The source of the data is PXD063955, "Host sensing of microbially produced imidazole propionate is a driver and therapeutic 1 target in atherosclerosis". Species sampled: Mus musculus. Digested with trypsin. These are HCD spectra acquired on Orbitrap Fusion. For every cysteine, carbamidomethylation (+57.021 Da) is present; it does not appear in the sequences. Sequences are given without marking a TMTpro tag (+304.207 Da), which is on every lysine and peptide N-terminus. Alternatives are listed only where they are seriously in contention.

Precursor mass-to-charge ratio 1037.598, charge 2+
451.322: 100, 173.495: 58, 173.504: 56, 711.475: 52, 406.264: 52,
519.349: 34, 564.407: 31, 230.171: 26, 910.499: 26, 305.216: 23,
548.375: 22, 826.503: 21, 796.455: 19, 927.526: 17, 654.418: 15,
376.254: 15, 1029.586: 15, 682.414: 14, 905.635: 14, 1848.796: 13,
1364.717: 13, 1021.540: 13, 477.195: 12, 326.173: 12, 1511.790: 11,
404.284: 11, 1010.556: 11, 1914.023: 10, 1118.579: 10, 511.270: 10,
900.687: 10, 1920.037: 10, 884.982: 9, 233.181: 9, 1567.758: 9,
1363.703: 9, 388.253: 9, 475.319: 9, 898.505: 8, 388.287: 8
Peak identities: 451.32 y1 | 711.48 y3 | 406.26 b1 | 519.35 b2 | 564.41 y2 | 910.50 b5 | 305.22 tag ion | 826.50 y4 | 796.46 b4 | 654.42 a3 | 682.41 b3 | 1021.54 b6-NH3 | 326.17 internal-PID | 1118.58 b7-NH3
Proposed peptide: TLYNNQPIDFLK
ID confidence: 99%
Other contenders: none in contention
Modifications: only the fixed ones | Calculated mass: 2073.1756 Da | Neutral mass: 2073.181 Da